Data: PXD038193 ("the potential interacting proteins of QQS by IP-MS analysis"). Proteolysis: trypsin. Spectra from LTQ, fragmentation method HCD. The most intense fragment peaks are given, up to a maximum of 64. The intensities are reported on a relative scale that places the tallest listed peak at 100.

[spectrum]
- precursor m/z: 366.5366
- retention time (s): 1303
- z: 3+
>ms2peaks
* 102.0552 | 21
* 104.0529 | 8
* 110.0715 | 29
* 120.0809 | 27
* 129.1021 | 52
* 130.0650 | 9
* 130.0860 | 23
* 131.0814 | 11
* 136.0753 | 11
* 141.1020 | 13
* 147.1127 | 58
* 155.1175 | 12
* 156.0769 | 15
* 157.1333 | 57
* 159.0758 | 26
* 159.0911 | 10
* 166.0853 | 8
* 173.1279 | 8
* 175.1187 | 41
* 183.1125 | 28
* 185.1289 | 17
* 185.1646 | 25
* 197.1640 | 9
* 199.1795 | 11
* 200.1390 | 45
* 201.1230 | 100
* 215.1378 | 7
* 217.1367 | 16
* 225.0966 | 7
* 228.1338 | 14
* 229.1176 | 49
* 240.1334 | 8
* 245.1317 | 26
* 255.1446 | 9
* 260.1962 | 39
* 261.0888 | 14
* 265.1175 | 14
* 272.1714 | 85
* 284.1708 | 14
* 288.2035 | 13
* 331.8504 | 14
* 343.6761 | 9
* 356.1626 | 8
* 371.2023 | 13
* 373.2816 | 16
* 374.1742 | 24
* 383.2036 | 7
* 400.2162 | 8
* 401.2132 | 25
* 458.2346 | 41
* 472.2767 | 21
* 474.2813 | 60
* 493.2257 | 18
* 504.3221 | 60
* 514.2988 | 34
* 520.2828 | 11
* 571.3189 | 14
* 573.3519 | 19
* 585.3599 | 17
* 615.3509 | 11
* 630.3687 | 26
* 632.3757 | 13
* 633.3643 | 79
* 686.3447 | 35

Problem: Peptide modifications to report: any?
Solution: No.

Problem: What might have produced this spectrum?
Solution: NLAIDISSHK [very strong, 99%]

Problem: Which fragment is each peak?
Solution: imm. H 110.0715, y1-H2O 129.1021, y1-NH3 130.0860, y1 147.1127, a2 200.1390, b2 228.1338, y2 284.1708, y6^2 343.6761, y3 371.2023, y7^2 400.2162, y4 458.2346, y5 571.3189, y6 686.3447

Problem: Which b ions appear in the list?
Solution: b2.

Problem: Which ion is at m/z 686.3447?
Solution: m/z 686.3447 corresponds to y6, i.e. the last 6 residues (DISSHK), charge 1+.

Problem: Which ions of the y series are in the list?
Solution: y1, y2, y3, y4, y5, y6 and y7.